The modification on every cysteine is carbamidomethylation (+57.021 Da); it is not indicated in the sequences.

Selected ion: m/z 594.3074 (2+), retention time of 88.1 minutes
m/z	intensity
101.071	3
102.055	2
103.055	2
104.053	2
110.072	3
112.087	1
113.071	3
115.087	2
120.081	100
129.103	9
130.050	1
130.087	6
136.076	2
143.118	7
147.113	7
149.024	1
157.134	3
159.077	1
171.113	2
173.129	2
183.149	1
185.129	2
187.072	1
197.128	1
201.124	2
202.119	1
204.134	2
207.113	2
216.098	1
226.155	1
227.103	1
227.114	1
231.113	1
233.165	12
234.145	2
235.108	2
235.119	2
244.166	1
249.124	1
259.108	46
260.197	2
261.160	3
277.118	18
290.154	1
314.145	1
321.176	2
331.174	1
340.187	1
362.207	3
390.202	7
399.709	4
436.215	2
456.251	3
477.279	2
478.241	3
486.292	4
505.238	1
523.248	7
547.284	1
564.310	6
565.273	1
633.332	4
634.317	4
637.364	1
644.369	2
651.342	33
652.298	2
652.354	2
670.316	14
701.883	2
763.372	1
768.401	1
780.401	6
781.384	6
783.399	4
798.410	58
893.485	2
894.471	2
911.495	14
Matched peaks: F immonium (120.081); y7 (798.410); b2-H2O (259.108); y6 (651.342); b2 (277.118); y8 (911.495); internal FL-CO (233.165); y1-H2O (129.103); y1 (147.113); b3 (390.202); y5 (564.310); y7-NH3 (781.384); y7-H2O (780.401); y1-NH3 (130.087); y7++ (399.709); y6-H2O (633.332); y6-NH3 (634.317); y8++ (456.251); internal FL (261.160); a3 (362.207); internal FSSR (478.241); internal FS (235.108); y3 (321.176); y2 (234.145); a1 (102.055); y8-NH3 (894.471); y8-H2O (893.485); internal FS-CO (207.113); y4 (477.279); R-NH3 immonium (112.087); internal SSR (331.174); y5-NH3 (547.284); b1 (130.050); a2 (249.124)
Top candidate: [+42.0106]-SFLFSSRSSK (confident)
Modified residues: acetylation on the N-terminus
Calculated mass: 1186.5982 Da
Mass error: +1.7 ppm
Intensity explained: 79%
Cleavages seen: 9 of 9
Protein's organism: Mus musculus
Measured neutral mass: 1186.600 Da
Order not fixed by the main ion series: none

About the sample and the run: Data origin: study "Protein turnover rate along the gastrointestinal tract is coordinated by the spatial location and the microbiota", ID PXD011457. The sample analysed here came from Mus musculus. Sample conditions: fraction: SAX fraction pH 11. Digestion was done with trypsin. Fragmentation type: HCD.